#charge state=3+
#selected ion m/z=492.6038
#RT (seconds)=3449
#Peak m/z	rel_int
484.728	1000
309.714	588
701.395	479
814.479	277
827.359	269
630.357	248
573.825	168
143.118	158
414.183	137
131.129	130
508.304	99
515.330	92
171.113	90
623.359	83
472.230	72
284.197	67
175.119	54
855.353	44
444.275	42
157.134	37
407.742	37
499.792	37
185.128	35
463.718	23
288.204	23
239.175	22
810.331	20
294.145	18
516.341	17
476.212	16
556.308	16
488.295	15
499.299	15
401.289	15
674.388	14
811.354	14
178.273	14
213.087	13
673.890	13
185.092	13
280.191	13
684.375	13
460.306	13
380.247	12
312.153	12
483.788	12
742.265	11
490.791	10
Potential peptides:
#1 ETVMQQLLTTRR | strong
Modified residues: none
Theoretical neutral mass: 1474.7926 Da
Explained intensity: 12%
Backbone bonds with an ion: 6 of 11
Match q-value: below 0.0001
Observed mass: 1474.790 Da
Residues the ladder does not order: E1-T2, L7-R11
Peak assignments:
* 175.119 = y1
* 213.087 = b2-H2O
* 312.153 = b3-H2O
* 380.247 = y6²⁺
* 444.275 = y7²⁺
* 499.299 = y8-H2O²⁺
* 499.792 = y8-NH3²⁺
* 508.304 = y8²⁺
* 573.825 = y9²⁺
* 623.359 = y10²⁺
Likely co-fragmented peptide: GLLADNLIR (2+, m/z 492.80): b2 171.113, b3 284.197, y2 288.204, y3 401.289, y4 515.330, y5 630.357, y6 701.395, y7 814.479

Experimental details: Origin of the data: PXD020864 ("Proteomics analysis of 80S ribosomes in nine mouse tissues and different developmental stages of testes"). The sample derives from Mus musculus. The digesting enzyme was trypsin. For these measurements the instrument was Orbitrap Fusion Lumos and fragmentation was done by HCD.